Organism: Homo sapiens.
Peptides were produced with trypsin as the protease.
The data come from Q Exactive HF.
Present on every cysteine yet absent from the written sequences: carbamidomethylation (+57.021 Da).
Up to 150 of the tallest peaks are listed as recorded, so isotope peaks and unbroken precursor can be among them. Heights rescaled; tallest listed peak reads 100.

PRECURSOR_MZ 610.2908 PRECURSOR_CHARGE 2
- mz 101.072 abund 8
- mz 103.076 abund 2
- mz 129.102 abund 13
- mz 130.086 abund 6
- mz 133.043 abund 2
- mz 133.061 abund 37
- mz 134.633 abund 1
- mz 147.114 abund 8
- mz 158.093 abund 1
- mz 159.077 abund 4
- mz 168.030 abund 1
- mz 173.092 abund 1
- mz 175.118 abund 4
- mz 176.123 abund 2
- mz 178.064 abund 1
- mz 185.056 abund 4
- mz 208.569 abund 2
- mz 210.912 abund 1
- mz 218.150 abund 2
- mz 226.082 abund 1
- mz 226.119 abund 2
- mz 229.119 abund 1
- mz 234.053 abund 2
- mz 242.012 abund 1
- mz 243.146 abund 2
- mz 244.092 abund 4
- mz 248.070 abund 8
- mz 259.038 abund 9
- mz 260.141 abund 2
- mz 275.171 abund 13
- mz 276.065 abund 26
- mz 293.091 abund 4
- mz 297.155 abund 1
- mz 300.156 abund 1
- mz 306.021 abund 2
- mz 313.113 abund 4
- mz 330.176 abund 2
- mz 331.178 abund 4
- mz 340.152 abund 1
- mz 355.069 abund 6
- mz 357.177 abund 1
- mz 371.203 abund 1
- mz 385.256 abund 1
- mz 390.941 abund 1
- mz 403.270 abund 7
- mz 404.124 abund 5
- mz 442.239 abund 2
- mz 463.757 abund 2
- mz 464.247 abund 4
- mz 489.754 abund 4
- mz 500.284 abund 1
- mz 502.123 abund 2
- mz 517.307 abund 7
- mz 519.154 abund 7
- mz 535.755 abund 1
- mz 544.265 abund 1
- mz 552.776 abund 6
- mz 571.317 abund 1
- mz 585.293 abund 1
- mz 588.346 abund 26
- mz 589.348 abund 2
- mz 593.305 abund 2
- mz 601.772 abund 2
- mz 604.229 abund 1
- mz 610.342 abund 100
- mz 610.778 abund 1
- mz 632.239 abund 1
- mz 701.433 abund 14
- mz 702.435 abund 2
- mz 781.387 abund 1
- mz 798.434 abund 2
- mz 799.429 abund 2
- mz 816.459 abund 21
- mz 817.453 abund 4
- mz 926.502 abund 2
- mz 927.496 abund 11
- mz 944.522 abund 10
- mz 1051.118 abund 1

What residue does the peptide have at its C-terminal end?
K = lysine.

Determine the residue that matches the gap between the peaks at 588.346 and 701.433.
The residue matching the gap of 113.087 is leucine or isoleucine (L/I), residue mass 113.084.

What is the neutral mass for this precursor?
It comes to 1218.567 Da, via (m/z − 1.00728) × 2.

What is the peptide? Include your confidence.
DCQDIANKGAK, secure

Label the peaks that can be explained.
| m/z | ion |
|---|---|
| 101.072 | immonium Q |
| 129.102 | y1-H2O |
| 130.086 | y1-NH3 |
| 133.043 | immonium C(cam) |
| 147.114 | y1 |
| 218.150 | y2 |
| 229.119 | internal-DI |
| 243.146 | internal-NK |
| 244.092 | internal-QD |
| 248.070 | a2 |
| 275.171 | y3 |
| 276.065 | b2 |
| 300.156 | internal-DIA |
| 357.177 | internal-QDI |
| 371.203 | internal-ANKG |
| 385.256 | y4-H2O |
| 403.270 | y4 |
| 404.124 | b3 |
| 463.757 | y9-H2O^2 |
| 464.247 | y9-NH3^2 |
| 500.284 | y5-NH3 |
| 502.123 | b4-NH3 |
| 517.307 | y5 |
| 519.154 | b4 |
| 544.265 | y10-NH3^2 |
| 552.776 | y10^2 |
| 571.317 | y6-NH3 |
| 588.346 | y6 |
| 589.348 | y6 isotope |
| 601.772 | prec-NH3^2 |
| 632.239 | b5 |
| 701.433 | y7 |
| 702.435 | y7 isotope |
| 798.434 | y8-H2O |
| 799.429 | y8-NH3 |
| 816.459 | y8 |
| 926.502 | y9-H2O |
| 927.496 | y9-NH3 |
| 944.522 | y9 |

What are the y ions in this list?
y1, y2, y3, y4, y5, y6, y7, y8, y9 and y10.

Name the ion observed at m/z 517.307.
Peak at m/z 517.307, assigned y5: the last 5 residues (NKGAK), charge 1+.

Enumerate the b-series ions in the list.
b2, b3, b4 and b5.

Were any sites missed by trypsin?
The chain stayed uncut after K8, which makes 1.